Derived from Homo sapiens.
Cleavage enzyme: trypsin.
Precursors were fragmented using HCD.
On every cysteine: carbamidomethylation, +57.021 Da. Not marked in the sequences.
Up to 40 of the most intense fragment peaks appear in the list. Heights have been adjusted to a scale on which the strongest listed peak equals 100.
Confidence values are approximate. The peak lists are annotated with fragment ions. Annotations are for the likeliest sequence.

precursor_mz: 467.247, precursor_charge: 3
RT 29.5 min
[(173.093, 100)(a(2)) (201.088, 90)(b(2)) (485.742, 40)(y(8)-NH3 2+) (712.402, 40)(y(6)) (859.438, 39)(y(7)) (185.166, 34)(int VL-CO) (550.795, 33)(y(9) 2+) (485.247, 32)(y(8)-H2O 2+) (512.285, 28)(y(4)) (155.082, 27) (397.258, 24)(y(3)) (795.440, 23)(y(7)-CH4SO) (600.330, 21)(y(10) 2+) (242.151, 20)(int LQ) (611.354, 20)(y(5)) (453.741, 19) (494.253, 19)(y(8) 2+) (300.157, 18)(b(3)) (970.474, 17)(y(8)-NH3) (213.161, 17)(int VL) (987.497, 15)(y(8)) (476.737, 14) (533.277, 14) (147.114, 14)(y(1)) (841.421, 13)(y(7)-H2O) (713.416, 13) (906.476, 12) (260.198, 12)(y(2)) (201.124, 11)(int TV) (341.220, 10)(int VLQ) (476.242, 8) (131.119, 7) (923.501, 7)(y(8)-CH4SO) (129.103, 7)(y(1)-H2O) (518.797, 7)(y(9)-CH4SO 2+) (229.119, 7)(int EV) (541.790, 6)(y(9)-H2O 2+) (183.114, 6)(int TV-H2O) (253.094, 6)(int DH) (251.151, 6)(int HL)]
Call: AEVLQM[Oxidation]TVDHLK
Probability: 99%
Modifications: oxidation on M6
Calculated monoisotopic mass: 1398.7177 Da
Explained intensity: 87%
Cleavages seen: 10 of 11
Order not shown by the fragments: A1-E2